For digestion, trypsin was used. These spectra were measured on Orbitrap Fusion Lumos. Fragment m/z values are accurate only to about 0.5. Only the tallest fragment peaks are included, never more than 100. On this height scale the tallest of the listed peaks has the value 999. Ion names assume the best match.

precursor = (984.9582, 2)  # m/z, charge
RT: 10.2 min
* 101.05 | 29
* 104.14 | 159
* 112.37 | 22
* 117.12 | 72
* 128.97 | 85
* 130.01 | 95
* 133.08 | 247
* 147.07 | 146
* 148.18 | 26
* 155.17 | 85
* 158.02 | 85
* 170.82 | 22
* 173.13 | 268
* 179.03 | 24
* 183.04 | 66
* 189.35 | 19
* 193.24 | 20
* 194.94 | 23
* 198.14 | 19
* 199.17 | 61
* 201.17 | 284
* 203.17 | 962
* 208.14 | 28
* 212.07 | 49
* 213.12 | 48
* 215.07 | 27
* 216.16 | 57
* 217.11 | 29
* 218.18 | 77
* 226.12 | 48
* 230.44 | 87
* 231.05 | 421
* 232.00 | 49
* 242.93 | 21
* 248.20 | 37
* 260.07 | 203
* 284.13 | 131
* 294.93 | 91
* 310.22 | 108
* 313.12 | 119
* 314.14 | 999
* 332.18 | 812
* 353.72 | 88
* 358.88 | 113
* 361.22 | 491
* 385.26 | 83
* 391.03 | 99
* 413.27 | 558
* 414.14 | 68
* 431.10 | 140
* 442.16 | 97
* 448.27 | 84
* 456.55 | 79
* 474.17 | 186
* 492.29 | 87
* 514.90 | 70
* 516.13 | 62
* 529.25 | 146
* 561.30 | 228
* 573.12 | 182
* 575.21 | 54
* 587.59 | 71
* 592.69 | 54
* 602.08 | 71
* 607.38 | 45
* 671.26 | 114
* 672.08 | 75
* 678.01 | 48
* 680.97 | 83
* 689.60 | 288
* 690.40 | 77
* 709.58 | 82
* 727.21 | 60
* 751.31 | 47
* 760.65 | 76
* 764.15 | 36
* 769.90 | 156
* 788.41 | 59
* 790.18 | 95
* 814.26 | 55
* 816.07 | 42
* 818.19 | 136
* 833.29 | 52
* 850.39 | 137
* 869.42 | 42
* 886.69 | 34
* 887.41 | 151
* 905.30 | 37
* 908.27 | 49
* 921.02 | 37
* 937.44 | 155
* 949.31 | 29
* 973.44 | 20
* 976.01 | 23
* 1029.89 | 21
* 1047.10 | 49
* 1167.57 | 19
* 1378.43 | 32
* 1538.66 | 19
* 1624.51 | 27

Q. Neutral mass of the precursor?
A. The expression (m/z − 1.00728) × 2 evaluates to 1967.902 Da.

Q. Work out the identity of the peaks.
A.
- 128.97: y(1)-H2O
- 130.01: y(1)-NH3
- 147.07: y(1)
- 203.17: a(2)
- 231.05: b(2)
- 260.07: y(2)
- 314.14: b(3)-H2O
- 332.18: b(3)
- 361.22: y(3)
- 413.27: b(4)-H2O
- 431.10: b(4)
- 474.17: y(4)
- 561.30: y(5)
- 573.12: b(5)-H2O
- 671.26: b(6)-NH3
- 680.97: y(12)-H2O++
- 690.40: y(6)
- 769.90: y(13)++
- 833.29: y(7)-NH3
- 850.39: y(7)
- 937.44: y(8)
- 976.01: precursor-H2O++
- 1167.57: y(10)
- 1538.66: y(13)

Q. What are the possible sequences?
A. MVTVC(cam)PNTESC(cam)ESITLK, high

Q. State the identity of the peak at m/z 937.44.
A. The peak at m/z 937.44 comes from y(8), that is, the last 8 residues (SCESITLK), charge 1+.

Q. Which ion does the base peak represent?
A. The peak at m/z 314.14 is the ion b(3)-H2O, which here means the first 3 residues (MVT), charge 1+ after loss of water.

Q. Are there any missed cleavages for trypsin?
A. It has none.

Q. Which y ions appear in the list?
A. y1, y2, y3, y4, y5, y6, y7, y8, y10 and y13.